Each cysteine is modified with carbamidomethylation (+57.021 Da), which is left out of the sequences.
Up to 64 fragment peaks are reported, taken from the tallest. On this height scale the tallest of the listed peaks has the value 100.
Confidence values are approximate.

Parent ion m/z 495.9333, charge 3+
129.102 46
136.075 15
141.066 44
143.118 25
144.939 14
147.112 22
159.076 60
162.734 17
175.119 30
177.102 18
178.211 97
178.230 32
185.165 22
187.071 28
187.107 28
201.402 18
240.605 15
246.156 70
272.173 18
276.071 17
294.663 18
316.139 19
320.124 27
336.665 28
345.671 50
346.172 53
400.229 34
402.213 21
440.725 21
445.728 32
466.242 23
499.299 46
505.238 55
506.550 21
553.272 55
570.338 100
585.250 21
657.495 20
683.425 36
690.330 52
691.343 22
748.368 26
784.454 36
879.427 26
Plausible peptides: {"ECK(+114.04)AVTLAVQPR": "99%"}
Mods: a diglycine remnant of ubiquitin on K3; Precursor error: +0.8 ppm; Bond coverage: 7 of 11; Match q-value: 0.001; From protein: TATA-binding protein-associated factor 172 (BTAF1, O14981); Observed mass: 1484.778 Da; Stretches of unproven order: E1-V5
Labelled peaks: 175.119 is y1; 272.173 is y2; 400.229 is y3; 499.299 is y4; 570.338 is y5; 585.250 is b4-H2O; 683.425 is y6; 784.454 is y7

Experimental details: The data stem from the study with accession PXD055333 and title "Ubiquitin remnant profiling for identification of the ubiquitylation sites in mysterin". Sample source (organism): Homo sapiens. Conditions of this sample: strain: HEK293T; material: cells; genotype: mysterin ATPase mutant (K2426A/K2775A) overexpression; extract: K-ε-GG ubiquitin remnant peptide enrichment. The digest was prepared with trypsin. Instrument: Orbitrap Fusion Lumos, HCD.